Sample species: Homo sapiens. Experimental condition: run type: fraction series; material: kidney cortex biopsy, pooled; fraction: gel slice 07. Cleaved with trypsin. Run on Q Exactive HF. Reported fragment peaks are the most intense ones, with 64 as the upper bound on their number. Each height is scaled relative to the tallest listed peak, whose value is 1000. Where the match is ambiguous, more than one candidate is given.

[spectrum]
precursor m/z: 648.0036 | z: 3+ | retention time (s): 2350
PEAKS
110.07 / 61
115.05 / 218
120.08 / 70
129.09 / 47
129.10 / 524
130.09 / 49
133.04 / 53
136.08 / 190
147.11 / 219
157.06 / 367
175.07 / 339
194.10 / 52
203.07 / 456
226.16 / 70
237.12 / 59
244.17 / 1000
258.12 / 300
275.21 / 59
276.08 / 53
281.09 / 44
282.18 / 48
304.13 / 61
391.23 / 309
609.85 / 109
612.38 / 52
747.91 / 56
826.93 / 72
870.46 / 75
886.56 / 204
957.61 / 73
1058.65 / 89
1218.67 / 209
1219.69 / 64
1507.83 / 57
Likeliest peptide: SDSGTYIC(+57.02)TAGIDKVVKK [90%]
Modifications: carbamidomethylation on C8
Calculated monoisotopic mass: 1940.9877 Da
Precursor error: +0.6 ppm
Bond coverage: 7 of 17
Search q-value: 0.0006
Neutral mass: 1940.989 Da
Residues the ladder does not order: S1-D2, S3-I7, G11-V16
Peak identities: 129.10: y1-H2O+, 130.09: y1-NH3+, 133.04: imm C(cam), 136.08: imm Y, 147.11: y1+, 175.07: a2+, 203.07: b2+, 275.21: y2+, 609.85: y11++, 870.46: y16++, 886.56: y8+, 957.61: y9+, 1058.65: y10+, 1218.67: y11+